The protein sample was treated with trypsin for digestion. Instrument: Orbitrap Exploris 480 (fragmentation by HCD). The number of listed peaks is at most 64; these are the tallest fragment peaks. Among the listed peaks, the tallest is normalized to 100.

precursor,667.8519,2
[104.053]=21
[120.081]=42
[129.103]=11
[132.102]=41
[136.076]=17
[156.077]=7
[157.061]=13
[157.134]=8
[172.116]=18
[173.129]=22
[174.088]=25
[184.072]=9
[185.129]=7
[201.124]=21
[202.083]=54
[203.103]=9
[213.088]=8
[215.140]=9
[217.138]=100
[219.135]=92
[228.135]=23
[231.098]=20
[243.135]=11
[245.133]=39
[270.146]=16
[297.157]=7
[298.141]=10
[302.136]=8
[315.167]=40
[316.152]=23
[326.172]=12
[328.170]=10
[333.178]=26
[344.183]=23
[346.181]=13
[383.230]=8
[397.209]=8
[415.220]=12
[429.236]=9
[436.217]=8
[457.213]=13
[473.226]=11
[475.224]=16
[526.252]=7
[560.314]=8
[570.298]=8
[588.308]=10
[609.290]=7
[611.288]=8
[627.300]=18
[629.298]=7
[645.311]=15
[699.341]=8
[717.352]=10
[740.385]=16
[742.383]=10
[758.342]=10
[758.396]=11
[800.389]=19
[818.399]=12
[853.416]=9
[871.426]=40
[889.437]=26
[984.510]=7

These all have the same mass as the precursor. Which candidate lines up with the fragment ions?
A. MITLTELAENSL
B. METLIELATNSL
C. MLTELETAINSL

C, i.e. MLTELETAINSL.

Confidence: confident
Peak assignments:
immonium M 104.053
y1 132.102
internal-AI-CO 157.134
internal-NS-CO 174.088
internal-NS-H2O 184.072
internal-AI 185.129
y2-H2O 201.124
internal-NS 202.083
internal-TE-CO 203.103
internal-TE-H2O 213.088
internal-LT 215.140
a2 217.138
y2 219.135
internal-IN 228.135
internal-TE 231.098
internal-EL 243.135
b2 245.133
internal-ETA 302.136
y3-H2O 315.167
y3-NH3 316.152
internal-LTE-H2O 326.172
b3-H2O 328.170
y3 333.178
internal-LTE 344.183
b3 346.181
internal-LETA 415.220
y4-NH3 429.236
b4-H2O 457.213
internal-TELE 473.226
b4 475.224
a5 560.314
b5-H2O 570.298
b5 588.308
b6-H2O 699.341
b6 717.352
b7-H2O 800.389
b7 818.399
b8-H2O 871.426
b8 889.437
b9-H2O 984.510